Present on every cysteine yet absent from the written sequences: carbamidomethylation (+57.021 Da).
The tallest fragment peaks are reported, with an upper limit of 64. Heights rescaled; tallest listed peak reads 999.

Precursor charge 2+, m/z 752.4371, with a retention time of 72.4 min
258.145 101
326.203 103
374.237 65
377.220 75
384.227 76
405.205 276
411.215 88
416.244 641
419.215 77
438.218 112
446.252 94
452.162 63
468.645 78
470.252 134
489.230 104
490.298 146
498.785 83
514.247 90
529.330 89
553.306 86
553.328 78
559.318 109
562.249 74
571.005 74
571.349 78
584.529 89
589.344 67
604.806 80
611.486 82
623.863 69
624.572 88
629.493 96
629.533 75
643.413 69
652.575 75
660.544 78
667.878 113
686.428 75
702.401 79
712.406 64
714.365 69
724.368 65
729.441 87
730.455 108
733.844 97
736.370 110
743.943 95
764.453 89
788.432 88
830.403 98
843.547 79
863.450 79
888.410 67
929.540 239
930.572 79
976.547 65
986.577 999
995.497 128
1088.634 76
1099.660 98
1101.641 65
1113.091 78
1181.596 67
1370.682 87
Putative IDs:
- IGSFLGSLSLLPATK [0.90]
Precursor mass error: -7.4 ppm
Matched intensity: 38%
Neutral mass: 1502.860 Da
Annotated peaks:
b3: 258.145
b4: 405.205
y4: 416.244
y5: 529.330
y12^2+: 623.863
y7-17: 712.406
y7: 729.441
y9: 929.540
y10: 986.577
b11: 1088.634
y11: 1099.660

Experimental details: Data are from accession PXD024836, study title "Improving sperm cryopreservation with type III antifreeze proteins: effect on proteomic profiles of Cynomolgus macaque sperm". Digest: trypsin. Instrument used: timsTOF Pro.